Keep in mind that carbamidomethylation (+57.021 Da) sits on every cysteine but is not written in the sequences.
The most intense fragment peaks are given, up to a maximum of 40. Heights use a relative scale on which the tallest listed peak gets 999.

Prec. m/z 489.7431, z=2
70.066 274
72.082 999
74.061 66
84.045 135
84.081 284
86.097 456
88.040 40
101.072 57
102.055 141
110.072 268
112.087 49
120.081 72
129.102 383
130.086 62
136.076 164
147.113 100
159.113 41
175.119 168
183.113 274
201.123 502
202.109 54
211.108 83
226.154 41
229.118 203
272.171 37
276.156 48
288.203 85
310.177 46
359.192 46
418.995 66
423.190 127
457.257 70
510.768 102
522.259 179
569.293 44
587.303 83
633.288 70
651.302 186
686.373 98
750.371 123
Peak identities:
- 147.113: y1 +K
- 276.156: y2 +E
- 423.190: y3 +M[Oxidation]
- 522.259: y4 +V
- 651.302: y5 +E
- 750.371: y6 +V
- 229.118: b2 +EV
- 129.102: y1-H2O
- 130.086: y1-NH3
- 359.192: y3-CH4SO
- 587.303: y5-CH4SO
- 633.288: y5-H2O
- 686.373: y6-CH4SO
- 211.108: b2-H2O
- 310.177: b3-H2O
- 102.055: a1
- 201.123: a2
- 72.082: immonium V
- 84.045: immonium E-H2O
- 84.081: immonium K-NH3
Possible sequences:
1. EVVEVM[Oxidation]EK	99%
Elemental formula: C41H71N9O16S
Monoisotopic mass: 977.4739 Da
Precursor error: -2.3 ppm
Matched intensity: 62%
Cleavages seen: 6 of 7

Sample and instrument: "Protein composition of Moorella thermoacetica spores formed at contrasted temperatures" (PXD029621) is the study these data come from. The origin of the sample is Moorella thermoacetica ATCC 39073. Sample details: strain: ATCC 39073; material: spores; treatment: sporulation at 55 °C; medium: meat liver agar; extract: total spore protein extract. The enzyme used for digestion was trypsin. MS instrument: Exactive Plus | fragmentation: HCD.